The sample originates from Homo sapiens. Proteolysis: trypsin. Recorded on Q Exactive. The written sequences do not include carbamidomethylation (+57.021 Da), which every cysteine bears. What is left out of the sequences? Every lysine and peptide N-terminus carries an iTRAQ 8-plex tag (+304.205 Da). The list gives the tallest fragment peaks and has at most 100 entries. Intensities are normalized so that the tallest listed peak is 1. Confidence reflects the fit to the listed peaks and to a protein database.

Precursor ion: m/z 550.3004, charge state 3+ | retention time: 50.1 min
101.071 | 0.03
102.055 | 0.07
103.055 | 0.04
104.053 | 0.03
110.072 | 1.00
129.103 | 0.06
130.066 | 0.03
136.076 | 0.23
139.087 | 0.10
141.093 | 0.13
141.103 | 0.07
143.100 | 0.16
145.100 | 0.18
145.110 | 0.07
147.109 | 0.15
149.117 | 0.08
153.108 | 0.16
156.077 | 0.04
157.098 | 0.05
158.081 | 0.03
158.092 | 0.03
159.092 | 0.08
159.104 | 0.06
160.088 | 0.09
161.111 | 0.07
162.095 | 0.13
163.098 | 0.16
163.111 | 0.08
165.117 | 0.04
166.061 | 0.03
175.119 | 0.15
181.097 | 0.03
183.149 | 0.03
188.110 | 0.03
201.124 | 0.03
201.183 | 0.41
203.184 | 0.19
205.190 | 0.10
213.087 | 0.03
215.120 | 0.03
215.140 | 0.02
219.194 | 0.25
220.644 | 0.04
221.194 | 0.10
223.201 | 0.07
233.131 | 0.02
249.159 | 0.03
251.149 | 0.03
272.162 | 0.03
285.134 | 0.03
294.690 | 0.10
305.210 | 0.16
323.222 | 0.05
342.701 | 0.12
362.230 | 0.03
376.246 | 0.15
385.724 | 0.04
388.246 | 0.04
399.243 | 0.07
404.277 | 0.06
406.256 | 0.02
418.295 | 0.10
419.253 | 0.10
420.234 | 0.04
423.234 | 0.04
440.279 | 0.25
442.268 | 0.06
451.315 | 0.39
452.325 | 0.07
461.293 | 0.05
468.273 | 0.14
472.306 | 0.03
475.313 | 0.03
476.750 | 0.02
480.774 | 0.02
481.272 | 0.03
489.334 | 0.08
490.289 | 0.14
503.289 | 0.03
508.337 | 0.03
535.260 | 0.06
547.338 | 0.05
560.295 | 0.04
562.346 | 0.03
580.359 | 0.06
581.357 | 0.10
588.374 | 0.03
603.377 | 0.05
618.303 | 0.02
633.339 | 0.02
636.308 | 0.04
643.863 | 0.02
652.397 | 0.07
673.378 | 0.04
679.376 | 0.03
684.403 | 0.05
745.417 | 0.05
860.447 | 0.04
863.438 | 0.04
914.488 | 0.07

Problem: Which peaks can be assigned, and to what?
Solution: {"y1+": 175.119, "y4+": 503.289, "y6+": 745.417, "y7+": 860.447, "b1+": 376.246, "b2+": 489.334, "b3+": 652.397, "y1-NH3+": 158.092, "Q immonium": 101.071, "E immonium": 102.055, "H immonium": 110.072, "Y immonium": 136.076}

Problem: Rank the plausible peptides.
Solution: AIYHDLEQSIR (very high, 98%)

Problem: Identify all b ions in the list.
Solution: b1, b2 and b3.

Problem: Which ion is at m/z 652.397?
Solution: The m/z 652.397 peak is b3+, meaning the first 3 residues (AIY), charge 1+.

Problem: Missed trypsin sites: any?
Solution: Count: 0.